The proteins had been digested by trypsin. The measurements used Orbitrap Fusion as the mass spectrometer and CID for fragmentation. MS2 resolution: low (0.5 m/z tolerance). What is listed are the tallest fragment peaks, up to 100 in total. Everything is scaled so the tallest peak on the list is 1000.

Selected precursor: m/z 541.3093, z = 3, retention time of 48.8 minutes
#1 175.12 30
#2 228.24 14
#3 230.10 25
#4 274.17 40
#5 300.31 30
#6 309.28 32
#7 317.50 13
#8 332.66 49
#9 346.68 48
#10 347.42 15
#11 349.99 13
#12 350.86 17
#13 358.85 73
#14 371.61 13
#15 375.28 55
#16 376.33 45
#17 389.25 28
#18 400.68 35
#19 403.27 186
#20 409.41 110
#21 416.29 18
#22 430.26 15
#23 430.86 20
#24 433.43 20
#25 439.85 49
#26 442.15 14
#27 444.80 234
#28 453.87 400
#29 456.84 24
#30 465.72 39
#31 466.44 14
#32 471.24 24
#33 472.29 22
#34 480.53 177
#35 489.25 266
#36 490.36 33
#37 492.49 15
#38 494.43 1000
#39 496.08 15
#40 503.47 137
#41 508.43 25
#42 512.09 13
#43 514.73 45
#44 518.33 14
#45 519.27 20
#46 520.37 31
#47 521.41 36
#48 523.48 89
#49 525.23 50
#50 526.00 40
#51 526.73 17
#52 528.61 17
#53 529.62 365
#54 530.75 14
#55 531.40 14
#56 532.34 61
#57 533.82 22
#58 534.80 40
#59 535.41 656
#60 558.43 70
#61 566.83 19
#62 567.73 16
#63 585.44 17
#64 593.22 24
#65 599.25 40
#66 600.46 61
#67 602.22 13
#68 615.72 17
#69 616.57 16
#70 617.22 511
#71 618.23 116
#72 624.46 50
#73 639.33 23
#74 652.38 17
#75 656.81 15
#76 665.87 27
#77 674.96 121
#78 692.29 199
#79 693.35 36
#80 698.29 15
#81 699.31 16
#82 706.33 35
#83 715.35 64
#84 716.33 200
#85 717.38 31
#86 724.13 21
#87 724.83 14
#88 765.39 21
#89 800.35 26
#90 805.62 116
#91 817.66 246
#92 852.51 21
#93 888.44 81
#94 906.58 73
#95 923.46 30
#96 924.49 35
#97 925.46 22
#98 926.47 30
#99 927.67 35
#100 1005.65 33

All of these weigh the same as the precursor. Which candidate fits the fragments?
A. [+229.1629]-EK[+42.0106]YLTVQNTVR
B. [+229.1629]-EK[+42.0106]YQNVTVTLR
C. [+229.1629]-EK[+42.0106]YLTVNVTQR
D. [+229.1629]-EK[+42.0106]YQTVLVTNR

Select A ([+229.1629]-EK[+42.0106]YLTVQNTVR). Looking at matched b and y ions, we get 24 for A, 10 for B, 18 for C and 12 for D.

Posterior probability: 0.99
Labelled peaks: 175.12: y1; 274.17: y2; 375.28: y3; 489.25: y4; 617.22: y5; 309.28: y5++; 716.33: y6; 358.85: y6++; 817.66: y7; 409.41: y7++; 465.72: y8++; 692.29: b3; 805.62: b4; 403.27: b4++; 906.58: b5; 453.87: b5++; 1005.65: b6; 503.47: b6++; 674.96: b9++; 471.24: y4-H2O; 888.44: b5-H2O; 444.80: b5-H2O++; 494.43: b6-H2O++; 535.41: parent-H2O+++; 490.36: y4 M+1; 618.23: y5 M+1; 693.35: b3 M+1; 717.38: y6 M+1